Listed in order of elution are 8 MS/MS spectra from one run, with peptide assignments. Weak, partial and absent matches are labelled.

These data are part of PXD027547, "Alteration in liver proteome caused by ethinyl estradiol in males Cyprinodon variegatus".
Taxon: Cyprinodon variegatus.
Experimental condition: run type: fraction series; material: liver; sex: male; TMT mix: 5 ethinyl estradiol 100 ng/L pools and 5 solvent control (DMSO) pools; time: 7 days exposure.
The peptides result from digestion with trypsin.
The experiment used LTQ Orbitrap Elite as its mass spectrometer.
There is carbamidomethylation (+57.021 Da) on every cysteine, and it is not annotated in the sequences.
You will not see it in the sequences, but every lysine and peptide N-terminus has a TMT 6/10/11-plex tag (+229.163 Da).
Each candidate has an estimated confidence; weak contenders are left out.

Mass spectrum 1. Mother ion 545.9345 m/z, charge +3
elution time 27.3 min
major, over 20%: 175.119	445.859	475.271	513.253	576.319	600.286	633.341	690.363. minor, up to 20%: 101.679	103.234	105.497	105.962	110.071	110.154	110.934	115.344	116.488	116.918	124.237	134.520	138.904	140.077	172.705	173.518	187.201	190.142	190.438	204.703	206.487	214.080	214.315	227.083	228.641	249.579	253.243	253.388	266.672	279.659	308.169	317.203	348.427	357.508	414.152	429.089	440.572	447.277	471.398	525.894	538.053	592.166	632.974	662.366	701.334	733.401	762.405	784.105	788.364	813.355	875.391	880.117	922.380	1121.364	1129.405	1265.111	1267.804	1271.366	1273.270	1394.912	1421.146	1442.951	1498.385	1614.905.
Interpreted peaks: 175.12 y1 +R, 513.25 y5, 600.29 y6 +S, 701.33 y7 +T, 788.36 y8 +S, 875.39 y9 +S, 317.20 b1 +S, 475.27 b3 +SA, 576.32 b4 +T, 633.34 b5 +G, 690.36 b6 +G, 447.28 a3, 662.37 a6, 110.07 H immonium
Leading candidate: SSATGGASSTSSGGHR
Posterior probability: 99%
Theoretical neutral mass: 1634.7811 Da
Mass error: +0.3 ppm
Cleavages seen: 11 of 15
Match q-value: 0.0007
Order taken from the database: S2-A3, S12-H15

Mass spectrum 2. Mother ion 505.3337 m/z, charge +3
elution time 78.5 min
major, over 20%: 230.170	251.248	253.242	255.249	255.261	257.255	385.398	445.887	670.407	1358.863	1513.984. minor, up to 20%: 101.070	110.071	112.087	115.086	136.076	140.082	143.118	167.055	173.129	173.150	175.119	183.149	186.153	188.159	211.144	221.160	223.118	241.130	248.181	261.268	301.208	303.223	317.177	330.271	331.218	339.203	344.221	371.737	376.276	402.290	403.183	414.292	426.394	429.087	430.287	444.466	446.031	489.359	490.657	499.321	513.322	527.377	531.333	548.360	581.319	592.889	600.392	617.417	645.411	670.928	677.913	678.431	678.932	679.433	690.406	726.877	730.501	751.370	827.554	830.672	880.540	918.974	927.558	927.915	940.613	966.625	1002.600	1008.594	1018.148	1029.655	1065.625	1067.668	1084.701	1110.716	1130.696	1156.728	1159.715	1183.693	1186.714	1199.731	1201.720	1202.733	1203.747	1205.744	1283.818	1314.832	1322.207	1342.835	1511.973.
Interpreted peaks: 376.28 y1 +K, 489.36 y2 +L, 617.42 y3 +Q, 730.50 y4 +L, 827.55 y5 +P, 1084.70 y7 +TR, 331.22 b1 +T, 430.29 b2 +V, 531.33 b3 +T, 344.22 b4²⁺ +R, 513.32 b7²⁺ +PLQ, 600.39 y3-NH3, 966.63 y6-NH3, 1067.67 y7-NH3, 670.41 b4-NH3, 880.54 b6-NH3, 1008.59 b7-NH3, 303.22 a1, 402.29 a2, 1513.98 precursor, 101.07 Q immonium, 112.09 R-NH3 immonium, 230.17 cleaved tag
Leading candidate: TVTRPLQLK
Posterior probability: 90%
Theoretical neutral mass: 1512.9757 Da
Mass error: +2.3 ppm
Cleavages seen: 8 of 8
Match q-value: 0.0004
Order taken from the database: none

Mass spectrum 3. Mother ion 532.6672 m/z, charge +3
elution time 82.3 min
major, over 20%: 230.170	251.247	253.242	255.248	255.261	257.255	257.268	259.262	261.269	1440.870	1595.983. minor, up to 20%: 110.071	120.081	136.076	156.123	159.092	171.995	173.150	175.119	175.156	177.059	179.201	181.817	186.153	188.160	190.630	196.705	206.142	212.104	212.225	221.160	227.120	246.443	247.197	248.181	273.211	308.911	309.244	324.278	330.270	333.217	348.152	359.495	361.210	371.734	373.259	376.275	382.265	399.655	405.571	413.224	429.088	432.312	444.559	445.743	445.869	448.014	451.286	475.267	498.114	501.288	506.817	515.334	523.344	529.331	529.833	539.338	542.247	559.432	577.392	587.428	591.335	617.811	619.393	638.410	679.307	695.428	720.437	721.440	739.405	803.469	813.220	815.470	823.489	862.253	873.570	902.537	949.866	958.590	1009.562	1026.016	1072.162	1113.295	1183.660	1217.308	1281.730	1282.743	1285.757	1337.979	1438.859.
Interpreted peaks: 376.28 y1 +K, 539.34 y2 +Y, 638.41 y3 +V, 695.43 y4 +G, 823.49 y5 +Q, 1009.56 y6 +W, 587.43 b1 +K, 451.29 b3²⁺ +WQ, 958.59 b4 +G, 529.33 b5²⁺ +V, 559.43 a1, 873.57 a3, 1595.98 precursor, 136.08 Y immonium, 159.09 W immonium, 230.17 cleaved tag
Leading candidate: KWQGVYK
Posterior probability: 90%
Theoretical neutral mass: 1594.9804 Da
Mass error: -0.4 ppm
Cleavages seen: 6 of 6
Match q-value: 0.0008
Order taken from the database: none

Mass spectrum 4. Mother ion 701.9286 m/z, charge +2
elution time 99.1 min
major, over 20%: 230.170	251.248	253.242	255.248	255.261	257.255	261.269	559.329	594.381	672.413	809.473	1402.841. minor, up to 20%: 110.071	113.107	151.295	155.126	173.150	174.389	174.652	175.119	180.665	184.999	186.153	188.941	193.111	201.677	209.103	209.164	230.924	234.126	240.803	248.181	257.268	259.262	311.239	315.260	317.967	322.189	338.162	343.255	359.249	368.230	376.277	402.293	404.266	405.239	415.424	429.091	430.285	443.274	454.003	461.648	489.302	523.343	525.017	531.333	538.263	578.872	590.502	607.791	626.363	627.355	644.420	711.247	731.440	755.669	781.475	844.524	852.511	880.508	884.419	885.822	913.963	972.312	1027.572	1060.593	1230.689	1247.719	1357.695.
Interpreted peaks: 376.28 y1 +K, 523.34 y2 +F, 594.38 y3 +A, 731.44 y4 +H, 844.52 y5 +L, 1060.59 y7 +SE, 343.26 b1 +L, 430.29 b2 +S, 559.33 b3 +E, 672.41 b4 +L, 809.47 b5 +H, 405.24 b5²⁺, 880.51 b6 +A, 1027.57 b7 +F, 359.25 y1-NH3, 315.26 a1, 402.29 a2, 531.33 a3, 644.42 a4, 781.48 a5, 852.51 a6, 1402.84 precursor, 322.19 int(LHA), 110.07 H immonium, 230.17 cleaved tag
Leading candidate: LSELHAFK
Posterior probability: 99%
Theoretical neutral mass: 1401.8386 Da
Mass error: +2.9 ppm
Cleavages seen: 7 of 7
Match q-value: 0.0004
Order taken from the database: none

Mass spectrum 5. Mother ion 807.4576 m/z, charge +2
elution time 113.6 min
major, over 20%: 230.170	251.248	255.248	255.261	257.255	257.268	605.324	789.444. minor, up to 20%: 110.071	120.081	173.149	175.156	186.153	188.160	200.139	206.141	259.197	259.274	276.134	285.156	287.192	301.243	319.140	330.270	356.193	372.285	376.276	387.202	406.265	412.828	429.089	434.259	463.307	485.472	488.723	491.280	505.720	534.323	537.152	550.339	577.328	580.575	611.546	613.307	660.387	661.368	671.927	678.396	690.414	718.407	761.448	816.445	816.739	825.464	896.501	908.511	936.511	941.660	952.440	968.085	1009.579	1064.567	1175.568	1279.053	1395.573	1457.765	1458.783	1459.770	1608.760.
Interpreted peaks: 376.28 y1 +K, 463.31 y2 +S, 550.34 y3 +S, 678.40 y4 +Q, 825.46 y5 +F, 896.50 y6 +A, 1009.58 y7 +I, 287.19 b1 +G, 434.26 b2 +F, 491.28 b3 +G, 605.32 b4 +N, 718.41 b5 +I, 789.44 b6 +A, 936.51 b7 +F, 1064.57 b8 +Q, 660.39 y4-H2O, 661.37 y4-NH3, 259.20 a1, 406.27 a2, 577.33 a4, 690.41 a5, 761.45 a6, 908.51 a7, 285.16 int(GNI), 319.14 int(FGN), 356.19 int(GNIA), 120.08 F immonium, 230.17 cleaved tag
Leading candidate: GFGNIAFQSSK
Posterior probability: 99%
Theoretical neutral mass: 1612.8979 Da
Mass error: +1.7 ppm
Cleavages seen: 10 of 10
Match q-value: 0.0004
Order taken from the database: none

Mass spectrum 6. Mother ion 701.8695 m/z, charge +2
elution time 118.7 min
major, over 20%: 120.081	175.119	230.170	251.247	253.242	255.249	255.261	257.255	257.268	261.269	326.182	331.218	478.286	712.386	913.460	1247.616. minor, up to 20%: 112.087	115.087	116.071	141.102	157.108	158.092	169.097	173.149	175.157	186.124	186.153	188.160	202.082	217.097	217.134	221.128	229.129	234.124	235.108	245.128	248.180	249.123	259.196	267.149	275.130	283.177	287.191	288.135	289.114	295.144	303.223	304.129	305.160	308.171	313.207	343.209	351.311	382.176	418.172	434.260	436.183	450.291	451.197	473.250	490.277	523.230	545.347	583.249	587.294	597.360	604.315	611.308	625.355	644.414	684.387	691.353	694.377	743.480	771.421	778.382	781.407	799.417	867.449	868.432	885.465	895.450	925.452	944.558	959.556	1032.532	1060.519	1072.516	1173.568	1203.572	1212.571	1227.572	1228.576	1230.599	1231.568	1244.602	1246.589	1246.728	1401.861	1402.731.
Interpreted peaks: 175.12 y1 +R, 343.21 y3 +PA, 490.28 y4 +F, 604.32 y5 +N, 691.35 y6 +S, 778.38 y7 +S, 925.45 y8 +F, 1072.52 y9 +F, 331.22 b1 +T, 478.29 b2 +F, 625.36 b3 +F, 712.39 b4 +S, 799.42 b5 +S, 913.46 b6 +N, 157.11 y1-H2O, 158.09 y1-NH3, 229.13 y2-NH3, 326.18 y3-NH3, 473.25 y4-NH3, 587.29 y5-NH3, 694.38 b4-H2O, 781.41 b5-H2O, 895.45 b6-H2O, 303.22 a1, 450.29 a2, 597.36 a3, 684.39 a4, 771.42 a5, 885.47 a6, 1402.73 precursor, 289.11 int(SSN), 382.18 int(FFS), 436.18 int(FSSN), 112.09 R-NH3 immonium, 120.08 F immonium, 230.17 cleaved tag
Leading candidate: TFFSSNFPAR
Posterior probability: 99%
Theoretical neutral mass: 1401.7244 Da
Mass error: +0.0 ppm
Cleavages seen: 8 of 9
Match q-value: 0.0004
Order taken from the database: P8-A9

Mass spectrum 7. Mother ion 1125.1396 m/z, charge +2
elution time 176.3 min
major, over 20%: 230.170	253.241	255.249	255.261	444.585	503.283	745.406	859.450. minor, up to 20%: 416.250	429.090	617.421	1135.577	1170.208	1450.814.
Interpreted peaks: 617.42 y3 +LQK, 416.25 b1 +W, 503.28 b2 +S, 745.41 b4 +IE, 859.45 b5 +N, 230.17 cleaved tag
Leading candidate: WSIENIAFGSGGALLQK
Posterior probability: 90%
Theoretical neutral mass: 2248.2621 Da
Mass error: +1.1 ppm
Cleavages seen: 5 of 16
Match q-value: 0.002
Order taken from the database: I3-E4, I6-L14, L15-K17

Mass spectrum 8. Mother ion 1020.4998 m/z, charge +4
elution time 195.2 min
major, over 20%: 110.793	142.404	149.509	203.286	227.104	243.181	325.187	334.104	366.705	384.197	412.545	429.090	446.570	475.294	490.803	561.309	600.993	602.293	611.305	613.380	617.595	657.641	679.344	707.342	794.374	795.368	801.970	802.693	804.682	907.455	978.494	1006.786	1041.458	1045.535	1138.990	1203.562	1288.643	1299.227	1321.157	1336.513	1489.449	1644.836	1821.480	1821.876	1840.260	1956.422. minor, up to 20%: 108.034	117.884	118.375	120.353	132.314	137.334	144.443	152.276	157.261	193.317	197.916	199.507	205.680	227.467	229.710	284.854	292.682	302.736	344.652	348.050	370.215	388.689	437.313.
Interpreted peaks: 1045.54 y8, 1644.84 y14, 707.34 b4, 794.37 b5 +S, 907.46 b6 +L, 978.49 b7 +A, 1203.56 b9-NH3, 679.34 a4, 325.19 int(NPL)
Leading candidate: SMMQSLAQNPELASQVMMNNPLFAGNPQLQEQFR
Posterior probability: 60%